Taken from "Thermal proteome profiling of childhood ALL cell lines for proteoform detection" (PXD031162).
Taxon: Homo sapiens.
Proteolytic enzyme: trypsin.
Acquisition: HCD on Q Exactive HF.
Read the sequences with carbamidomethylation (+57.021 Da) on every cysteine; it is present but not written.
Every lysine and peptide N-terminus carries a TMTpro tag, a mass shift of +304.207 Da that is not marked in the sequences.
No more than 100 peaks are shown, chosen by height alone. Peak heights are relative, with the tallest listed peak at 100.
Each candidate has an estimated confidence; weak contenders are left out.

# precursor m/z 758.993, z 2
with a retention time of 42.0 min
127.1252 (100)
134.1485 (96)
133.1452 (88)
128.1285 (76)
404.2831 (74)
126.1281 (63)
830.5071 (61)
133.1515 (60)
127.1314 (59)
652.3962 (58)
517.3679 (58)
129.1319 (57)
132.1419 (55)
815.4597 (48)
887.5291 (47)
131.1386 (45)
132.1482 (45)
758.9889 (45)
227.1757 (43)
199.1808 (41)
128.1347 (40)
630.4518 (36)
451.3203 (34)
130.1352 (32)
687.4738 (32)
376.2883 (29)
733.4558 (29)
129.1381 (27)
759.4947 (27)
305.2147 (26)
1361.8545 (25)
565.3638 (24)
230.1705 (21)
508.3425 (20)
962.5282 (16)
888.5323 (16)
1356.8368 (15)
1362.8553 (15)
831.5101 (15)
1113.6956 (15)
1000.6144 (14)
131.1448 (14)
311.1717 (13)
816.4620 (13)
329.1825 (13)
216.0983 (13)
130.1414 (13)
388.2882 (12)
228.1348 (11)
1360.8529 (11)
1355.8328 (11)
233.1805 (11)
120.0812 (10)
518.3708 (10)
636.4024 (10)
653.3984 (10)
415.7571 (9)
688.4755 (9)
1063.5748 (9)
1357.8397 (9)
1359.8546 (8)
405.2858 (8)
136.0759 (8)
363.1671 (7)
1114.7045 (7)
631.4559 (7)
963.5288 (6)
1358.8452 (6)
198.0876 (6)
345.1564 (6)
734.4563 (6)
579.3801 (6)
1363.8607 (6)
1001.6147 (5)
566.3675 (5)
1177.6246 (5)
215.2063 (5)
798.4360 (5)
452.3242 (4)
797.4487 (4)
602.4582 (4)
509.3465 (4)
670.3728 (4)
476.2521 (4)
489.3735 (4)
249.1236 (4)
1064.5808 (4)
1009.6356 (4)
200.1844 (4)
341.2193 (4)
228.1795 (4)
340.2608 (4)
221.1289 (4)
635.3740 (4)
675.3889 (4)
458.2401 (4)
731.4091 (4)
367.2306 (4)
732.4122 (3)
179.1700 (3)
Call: VLLGPPGAGK
Confidence in the match: 0.99
Mods: only the fixed ones | Share of listed intensity explained: 77% | Bonds covered: 9 of 9 | Source protein: Adenylate kinase 2, mitochondrial (AK2, P54819) | Measured neutral mass: 1515.971 Da | Specificity: one end was not made by the enzyme
Identified fragments:
y1: 451.3203
y2: 508.3425
y3: 579.3801
y4: 636.4024
y5: 733.4558
y5(2+): 367.2306
y6: 830.5071
y6(2+): 415.7571
y7: 887.5291
y8: 1000.6144
y9: 1113.6956
b1: 404.2831
b2: 517.3679
b3: 630.4518
b4: 687.4738
b8: 1009.6356
a1: 376.2883
a2: 489.3735
a3: 602.4582
prec(2+): 758.9889
internal LL-CO: 199.1808
internal LL: 227.1757
cleaved tag: 305.2147
tag reporter: 126.1281
tag reporter: 127.1252
tag reporter: 127.1314
tag reporter: 128.1285
tag reporter: 128.1347
tag reporter: 129.1319
tag reporter: 129.1381
tag reporter: 130.1352
tag reporter: 130.1414
tag reporter: 131.1386
tag reporter: 131.1448
tag reporter: 132.1419
tag reporter: 132.1482
tag reporter: 133.1452
tag reporter: 133.1515
tag reporter: 134.1485
internal LL-CO+i: 200.1844
internal LL+i: 228.1795
b1+i: 405.2858
y1+i: 452.3242
y2+i: 509.3465
b2+i: 518.3708
b3+i: 631.4559
b4+i: 688.4755
y5+i: 734.4563
prec(2+)+i: 759.4947
y6+i: 831.5101
y7+i: 888.5323
y8+i: 1001.6147
y9+i: 1114.7045